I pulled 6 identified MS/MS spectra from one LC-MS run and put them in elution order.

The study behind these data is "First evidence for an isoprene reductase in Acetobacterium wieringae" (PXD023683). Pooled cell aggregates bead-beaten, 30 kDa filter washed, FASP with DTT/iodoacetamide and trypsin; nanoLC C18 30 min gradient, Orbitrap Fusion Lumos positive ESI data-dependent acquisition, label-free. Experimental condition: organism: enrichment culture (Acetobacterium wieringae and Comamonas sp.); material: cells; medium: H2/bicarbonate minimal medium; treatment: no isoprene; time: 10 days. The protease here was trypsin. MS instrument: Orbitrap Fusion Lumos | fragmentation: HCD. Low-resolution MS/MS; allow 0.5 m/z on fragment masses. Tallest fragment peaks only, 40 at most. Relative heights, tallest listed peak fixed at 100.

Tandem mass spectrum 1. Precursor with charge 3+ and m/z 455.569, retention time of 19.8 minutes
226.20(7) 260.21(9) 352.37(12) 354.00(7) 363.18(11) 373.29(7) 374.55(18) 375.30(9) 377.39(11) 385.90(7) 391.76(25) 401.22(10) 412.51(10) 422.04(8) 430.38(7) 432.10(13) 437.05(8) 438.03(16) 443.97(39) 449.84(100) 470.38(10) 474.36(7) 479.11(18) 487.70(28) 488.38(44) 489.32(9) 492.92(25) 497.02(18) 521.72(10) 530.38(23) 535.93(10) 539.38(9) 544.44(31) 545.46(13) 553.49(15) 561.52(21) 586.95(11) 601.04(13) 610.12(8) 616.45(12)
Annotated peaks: 260.21 = y(2) +IK; 373.29 = y(3) +I; 488.38 = y(4) +D; 616.45 = y(5) +K; 377.39 = y(6)^2 +H; 492.92 = y(9)^2 +SGS; 561.52 = y(10)^2 +H; 375.30 = b(7)^2; 553.49 = b(10)^2 +KDI; 226.20 = b(2)-H2O; 430.38 = b(8)-H2O^2; 544.44 = b(10)-H2O^2; 489.32 = y(4) M+1
Proposed peptide: ENHSGSHKDIIK
Estimated probability: 0.99
Backbone bonds with an ion: 7 of 11

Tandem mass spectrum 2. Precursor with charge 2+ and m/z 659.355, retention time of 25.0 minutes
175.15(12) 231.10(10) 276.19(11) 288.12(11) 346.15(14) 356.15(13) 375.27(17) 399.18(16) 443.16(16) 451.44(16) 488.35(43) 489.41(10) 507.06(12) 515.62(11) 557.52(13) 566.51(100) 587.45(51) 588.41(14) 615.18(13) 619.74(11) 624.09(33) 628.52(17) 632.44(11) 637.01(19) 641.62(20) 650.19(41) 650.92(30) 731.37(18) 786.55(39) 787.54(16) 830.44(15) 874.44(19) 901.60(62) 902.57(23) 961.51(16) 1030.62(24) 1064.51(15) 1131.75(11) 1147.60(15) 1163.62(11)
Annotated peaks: 175.15 = y(1) +R; 276.19 = y(2) +T; 375.27 = y(3) +V; 488.35 = y(4) +I; 587.45 = y(5) +V; 786.55 = y(7) +KA; 901.60 = y(8) +D; 451.44 = y(8)^2; 1030.62 = y(9) +E; 1131.75 = y(10) +T; 566.51 = y(10)^2; 624.09 = y(11)^2 +D; 288.12 = b(3) +ADT; 731.37 = b(7); 830.44 = b(8) +V; 557.52 = y(10)-H2O^2; 399.18 = b(4)-H2O; 650.19 = precursor-H2O^2; 489.41 = y(4) M+1; 588.41 = y(5) M+1; 787.54 = y(7) M+1; 902.57 = y(8) M+1
Proposed peptide: ADTEDKAVIVTR
Estimated probability: 0.99
Backbone bonds with an ion: 10 of 11

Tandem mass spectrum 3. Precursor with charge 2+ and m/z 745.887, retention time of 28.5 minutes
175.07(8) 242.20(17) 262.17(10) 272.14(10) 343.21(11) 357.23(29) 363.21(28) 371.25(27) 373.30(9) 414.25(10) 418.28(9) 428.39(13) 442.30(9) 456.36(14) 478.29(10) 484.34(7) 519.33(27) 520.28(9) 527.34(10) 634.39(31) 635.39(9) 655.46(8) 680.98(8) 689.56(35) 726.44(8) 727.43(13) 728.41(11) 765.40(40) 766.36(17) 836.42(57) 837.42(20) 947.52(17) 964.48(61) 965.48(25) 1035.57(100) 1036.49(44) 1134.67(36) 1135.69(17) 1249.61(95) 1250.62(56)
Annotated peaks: 175.07 = y(1) +R; 262.17 = y(2) +S; 363.21 = y(3) +T; 478.29 = y(4) +D; 634.39 = y(6) +GV; 765.40 = y(7) +M; 836.42 = y(8) +A; 964.48 = y(9) +Q; 1035.57 = y(10) +A; 1134.67 = y(11) +V; 1249.61 = y(12) +D; 689.56 = y(13)^2 +K; 242.20 = b(2) +LK; 357.23 = b(3) +D; 456.36 = b(4) +V; 527.34 = b(5) +A; 655.46 = b(6) +Q; 726.44 = b(7) +A; 947.52 = y(9)-NH3; 428.39 = a(4); 635.39 = y(6) M+1; 766.36 = y(7) M+1; 837.42 = y(8) M+1; 965.48 = y(9) M+1; 1036.49 = y(10) M+1; 1135.69 = y(11) M+1; 1250.62 = y(12) M+1
Proposed peptide: LKDVAQAMGVDTSR
Estimated probability: 0.99
Backbone bonds with an ion: 12 of 13

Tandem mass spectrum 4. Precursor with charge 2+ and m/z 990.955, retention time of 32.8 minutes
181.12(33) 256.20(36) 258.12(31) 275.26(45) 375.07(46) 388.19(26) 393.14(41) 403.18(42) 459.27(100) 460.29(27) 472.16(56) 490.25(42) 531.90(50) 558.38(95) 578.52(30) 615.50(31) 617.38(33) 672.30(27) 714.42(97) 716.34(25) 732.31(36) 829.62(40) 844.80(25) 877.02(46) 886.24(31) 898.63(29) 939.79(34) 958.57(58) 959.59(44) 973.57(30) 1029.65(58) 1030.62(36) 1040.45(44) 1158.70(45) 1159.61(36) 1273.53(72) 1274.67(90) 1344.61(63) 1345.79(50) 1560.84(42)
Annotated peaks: 275.26 = y(2) +QK; 388.19 = y(3) +L; 459.27 = y(4) +A; 558.38 = y(5) +V; 714.42 = y(7) +GV; 829.62 = y(8) +D; 958.57 = y(9) +E; 1029.65 = y(10) +A; 1158.70 = y(11) +E; 1273.53 = y(12) +D; 1344.61 = y(13) +A; 1560.84 = y(15) +SE; 256.20 = b(3)-H2O; 403.18 = b(4)-H2O; 490.25 = b(5)-H2O; 460.29 = y(4) M+1; 959.59 = y(9) M+1; 1030.62 = y(10) M+1; 1159.61 = y(11) M+1; 1345.79 = y(13) M+1
Proposed peptide: ESGFSEADEAEDGVVALQK
Estimated probability: 0.99
Backbone bonds with an ion: 12 of 18

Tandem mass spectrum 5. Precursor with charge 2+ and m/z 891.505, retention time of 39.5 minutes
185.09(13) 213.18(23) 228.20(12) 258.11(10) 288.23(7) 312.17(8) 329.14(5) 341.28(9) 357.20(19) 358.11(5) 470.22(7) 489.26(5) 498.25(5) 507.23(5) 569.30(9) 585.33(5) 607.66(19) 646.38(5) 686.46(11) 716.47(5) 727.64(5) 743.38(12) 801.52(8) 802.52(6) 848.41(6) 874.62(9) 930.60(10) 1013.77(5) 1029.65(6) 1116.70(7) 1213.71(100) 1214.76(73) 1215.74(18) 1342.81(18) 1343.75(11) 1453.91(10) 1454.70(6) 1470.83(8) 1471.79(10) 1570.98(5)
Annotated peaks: 288.23 = y(2) +LR; 585.33 = y(5) +IAI; 686.46 = y(6) +T; 801.52 = y(7) +D; 930.60 = y(8) +E; 1029.65 = y(9) +V; 1116.70 = y(10) +S; 1213.71 = y(11) +P; 607.66 = y(11)^2; 1342.81 = y(12) +E; 1470.83 = y(13) +Q; 213.18 = b(2) +VL; 312.17 = b(3) +V; 569.30 = b(5) +QE; 185.09 = a(2); 1214.76 = y(11) M+1; 1343.75 = y(12) M+1
Proposed peptide: VLVQEPSVEDTIAILR
Estimated probability: 0.99
Backbone bonds with an ion: 11 of 15

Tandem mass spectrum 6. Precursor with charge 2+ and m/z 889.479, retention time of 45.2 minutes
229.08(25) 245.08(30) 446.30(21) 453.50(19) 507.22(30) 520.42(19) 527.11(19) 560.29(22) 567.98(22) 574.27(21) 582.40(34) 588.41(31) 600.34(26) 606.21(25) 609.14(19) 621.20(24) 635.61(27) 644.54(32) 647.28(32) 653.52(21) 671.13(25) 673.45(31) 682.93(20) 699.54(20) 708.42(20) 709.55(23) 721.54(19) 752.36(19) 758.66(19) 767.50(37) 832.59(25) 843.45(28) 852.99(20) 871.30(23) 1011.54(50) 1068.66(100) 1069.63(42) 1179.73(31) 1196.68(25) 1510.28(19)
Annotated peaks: 446.30 = y(3) +WIK; 574.27 = y(4) +Q; 673.45 = y(5) +V; 843.45 = y(7) +GL; 1011.54 = y(9) +PA; 1068.66 = y(10) +G; 1196.68 = y(11) +Q; 453.50 = b(4); 582.40 = b(5) +E; 767.50 = b(7) +QG; 1179.73 = y(11)-NH3; 1069.63 = y(10) M+1
Proposed peptide: (-17.03)-QILDEQGPAGLVQWIK
Estimated probability: 0.99
Backbone bonds with an ion: 8 of 15